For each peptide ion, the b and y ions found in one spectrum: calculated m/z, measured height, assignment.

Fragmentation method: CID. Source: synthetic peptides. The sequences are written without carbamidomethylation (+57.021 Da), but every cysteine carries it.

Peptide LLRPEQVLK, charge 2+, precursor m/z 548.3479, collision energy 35
(227.175,41) "b2"
(244.166,5) "y4^2"
(260.197,172) "y2"
(305.190,6) "b5^2"
(357.213,1) "y6^2"
(359.265,42) "y3"
(369.219,132) "b6^2"
(383.277,146) "b3"
(418.753,373) "b7^2"
(435.264,36) "y7^2"
(475.295,137) "b8^2"
(480.329,11) "b4"
(487.324,106) "y4"
(491.806,28) "y8^2"
(609.372,205) "b5"
(616.366,9) "y5"
(713.419,240) "y6"
(737.430,316) "b6"
(836.499,999) "b7"
(869.520,36) "y7"
(949.583,948) "b8"
(982.604,6) "y8"

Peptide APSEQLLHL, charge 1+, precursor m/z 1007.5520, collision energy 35
(382.245,18) "y3"
(385.172,22) "b4"
(495.329,63) "y4"
(513.230,26) "b5"
(623.388,50) "y5"
(626.314,149) "b6"
(739.398,298) "b7"
(752.430,70) "y6"
(839.462,247) "y7"
(876.457,999) "b8"
(936.515,38) "y8"

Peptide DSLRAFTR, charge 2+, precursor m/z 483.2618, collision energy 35
(175.119,41) "y1"
(203.066,7) "b2"
(236.629,1) "b4^2"
(272.148,1) "b5^2"
(276.167,11) "y2"
(316.150,3) "b3"
(325.690,6) "y5^2"
(345.682,1) "b6^2"
(382.232,19) "y6^2"
(396.206,3) "b7^2"
(423.235,25) "y3"
(425.748,999) "y7^2"
(472.251,18) "b4"
(494.272,69) "y4"
(543.289,9) "b5"
(650.373,1) "y5"
(690.357,31) "b6"
(763.457,6) "y6"
(791.405,53) "b7"

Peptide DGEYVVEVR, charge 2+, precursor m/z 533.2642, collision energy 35
(173.056,45) "b2"
(175.119,48) "y1"
(274.187,169) "y2"
(301.187,7) "y5^2"
(302.098,273) "b3"
(382.719,33) "y6^2"
(403.230,408) "y3"
(447.240,93) "y7^2"
(465.162,407) "b4"
(475.751,28) "y8^2"
(502.298,999) "y4"
(564.230,616) "b5"
(601.367,617) "y5"
(663.298,249) "b6"
(764.430,689) "y6"
(792.341,85) "b7"
(891.409,87) "b8"
(893.473,24) "y7"

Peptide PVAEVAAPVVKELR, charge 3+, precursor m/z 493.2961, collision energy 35
(175.119,7) "y1"
(197.128,103) "b2"
(209.126,1) "y3^2"
(268.166,39) "b3"
(273.174,2) "y4^2"
(288.203,106) "y2"
(322.708,9) "y5^2"
(372.242,5) "y6^2"
(397.208,52) "b4"
(417.246,29) "y3"
(420.769,127) "y7^2"
(456.287,49) "y8^2"
(496.277,1) "b5"
(541.340,150) "y10^2"
(545.341,32) "y4"
(567.314,25) "b6"
(595.843,44) "b12^2"
(605.861,120) "y11^2"
(638.351,43) "b7"
(641.380,999) "y12^2"
(644.409,32) "y5"
(652.385,1) "b13^2"
(690.914,109) "y13^2"
(735.404,1) "b8"
(743.477,9) "y6"
(834.472,9) "b9"
(840.530,65) "y7"
(911.567,11) "y8"
(933.540,8) "b10"
(982.604,10) "y9"
(1061.635,1) "b11"
(1081.673,2) "y10"
(1210.715,1) "y11"

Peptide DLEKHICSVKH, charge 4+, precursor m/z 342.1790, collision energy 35
(128.418,8) "y3^3"
(142.589,13) "y2^2"
(156.077,999) "y1"
(157.429,97) "y4^3"
(208.443,4) "b5^3"
(210.772,5) "y5^3"
(229.118,327) "b2"
(243.632,47) "b4^2"
(246.138,47) "b6^3"
(248.467,42) "y6^3"
(284.172,109) "y2"
(299.481,49) "b7^3"
(312.161,136) "b5^2"
(315.655,392) "y5^2"
(336.852,3) "y8^3"
(358.161,83) "b3"
(361.515,19) "b9^3"
(368.703,473) "b6^2"
(383.240,104) "y3"
(440.727,538) "y7^2"
(448.718,30) "b7^2"
(470.272,188) "y4"
(486.256,13) "b4"
(492.234,344) "b8^2"
(504.774,61) "y8^2"
(541.769,13) "b9^2"
(569.295,157) "y9^2"
(623.315,12) "b5"
(630.303,101) "y5"
(736.399,2) "b6"
(743.387,13) "y6"
(880.446,1) "y7"
(896.429,1) "b7"
(983.461,1) "b8"

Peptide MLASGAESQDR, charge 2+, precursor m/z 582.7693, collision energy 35
(175.119,11) "y1"
(245.132,275) "b2"
(290.146,55) "y2"
(316.169,243) "b3"
(353.162,2) "y6^2"
(381.672,6) "y7^2"
(403.201,102) "b4"
(418.204,82) "y3"
(425.188,20) "y8^2"
(460.707,298) "y9^2"
(505.237,290) "y4"
(517.249,101) "y10^2"
(531.260,106) "b6"
(634.279,306) "y5"
(660.302,128) "b7"
(705.316,197) "y6"
(747.334,40) "b8"
(762.338,499) "y7"
(849.370,688) "y8"
(875.393,42) "b9"
(920.407,999) "y9"
(990.420,37) "b10"
(1033.491,49) "y10"

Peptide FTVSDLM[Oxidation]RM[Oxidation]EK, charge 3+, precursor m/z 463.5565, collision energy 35
(147.113,3) "y1"
(212.099,1) "y3^2"
(249.123,130) "b2"
(276.155,4) "y2"
(290.150,2) "y4^2"
(348.192,2) "b3"
(363.667,5) "y5^2"
(420.209,61) "y6^2"
(423.191,3) "y3"
(435.224,30) "b4"
(477.723,20) "y7^2"
(483.739,2) "b8^2"
(521.239,174) "y8^2"
(550.251,9) "b5"
(557.257,49) "b9^2"
(570.773,999) "y9^2"
(579.292,4) "y4"
(621.297,227) "y10^2"
(621.778,227) "b10^2"
(663.335,1) "b6"
(726.327,1) "y5"
(810.370,1) "b7"
(839.411,1) "y6"
(1113.507,1) "b9"

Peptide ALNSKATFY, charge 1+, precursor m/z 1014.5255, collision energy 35
(299.171,8) "b3"
(329.150,1) "y2"
(386.203,42) "b4"
(430.197,8) "y3"
(501.234,7) "y4"
(514.298,108) "b5"
(585.336,232) "b6"
(629.329,62) "y5"
(686.383,242) "b7"
(716.361,54) "y6"
(830.404,64) "y7"
(833.452,999) "b8"
(943.488,7) "y8"

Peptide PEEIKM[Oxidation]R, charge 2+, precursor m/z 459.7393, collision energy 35
(175.119,999) "y1"
(227.103,36) "b2"
(282.170,2) "y4^2"
(299.166,18) "b5^2"
(322.154,65) "y2"
(356.145,35) "b3"
(372.683,27) "b6^2"
(469.229,5) "b4"
(597.324,12) "b5"
(692.376,9) "y5"
(744.360,595) "b6"

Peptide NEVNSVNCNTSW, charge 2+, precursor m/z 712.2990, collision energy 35
(205.097,19) "y1"
(244.093,32) "b2"
(292.129,49) "y2"
(343.161,78) "b3"
(393.177,13) "y3"
(457.204,71) "b4"
(507.220,39) "y4"
(544.236,46) "b5"
(643.305,502) "b6"
(667.250,109) "y5"
(757.348,72) "b7"
(781.293,999) "y6"
(880.362,51) "y7"
(917.378,32) "b8"
(967.394,126) "y8"
(1031.421,31) "b9"
(1081.437,111) "y9"
(1132.469,62) "b10"
(1180.505,12) "y10"
(1219.501,109) "b11"